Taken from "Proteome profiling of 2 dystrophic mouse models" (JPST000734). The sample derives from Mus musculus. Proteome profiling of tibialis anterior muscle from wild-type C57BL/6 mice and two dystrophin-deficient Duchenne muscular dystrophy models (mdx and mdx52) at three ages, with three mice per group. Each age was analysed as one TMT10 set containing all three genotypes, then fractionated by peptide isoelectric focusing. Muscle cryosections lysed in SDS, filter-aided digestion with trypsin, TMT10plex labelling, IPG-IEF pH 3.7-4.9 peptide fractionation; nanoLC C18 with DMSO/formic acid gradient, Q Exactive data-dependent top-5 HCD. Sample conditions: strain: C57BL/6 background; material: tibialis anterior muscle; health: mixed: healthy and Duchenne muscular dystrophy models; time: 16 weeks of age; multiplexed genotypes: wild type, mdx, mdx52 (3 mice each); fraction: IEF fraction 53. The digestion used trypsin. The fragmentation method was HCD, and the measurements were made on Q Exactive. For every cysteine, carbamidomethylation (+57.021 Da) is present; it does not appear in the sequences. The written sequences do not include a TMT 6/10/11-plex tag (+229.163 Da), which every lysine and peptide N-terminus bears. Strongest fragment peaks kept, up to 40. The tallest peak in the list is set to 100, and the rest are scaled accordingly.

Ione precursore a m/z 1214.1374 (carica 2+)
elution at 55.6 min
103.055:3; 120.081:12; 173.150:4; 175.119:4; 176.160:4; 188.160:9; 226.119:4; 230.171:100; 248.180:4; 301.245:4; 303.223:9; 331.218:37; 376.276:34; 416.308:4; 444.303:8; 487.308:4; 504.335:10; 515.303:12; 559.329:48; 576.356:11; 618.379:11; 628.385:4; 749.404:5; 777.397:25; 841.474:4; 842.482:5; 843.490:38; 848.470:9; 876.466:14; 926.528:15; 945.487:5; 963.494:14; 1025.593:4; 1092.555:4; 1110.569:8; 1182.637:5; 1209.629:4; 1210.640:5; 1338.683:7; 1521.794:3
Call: TIDW[Dioxidation]VSFVEVM[Oxidation]PQNQK (fairly confident)
Share of listed intensity explained: 85% | Neutral mass: 2426.260 Da
Marked peaks:
- 376.276: y1
- 504.335: y2
- 618.379: y3
- 843.490: y5
- 331.218: b1
- 444.303: b2
- 559.329: b3
- 777.397: b4
- 876.466: b5
- 963.494: b6
- 1110.569: b7
- 1209.629: b8
- 1338.683: b9
- 487.308: y2-NH3
- 926.528: y6-CH4SO
- 1025.593: y7-CH4SO
- 945.487: b6-H2O
- 1092.555: b7-H2O
- 303.223: a1
- 416.308: a2
- 749.404: a4
- 848.470: a5
- 226.119: internal PQ
- 120.081: imm(F)
- 230.171: whole tag
- 1210.640: b8 iso1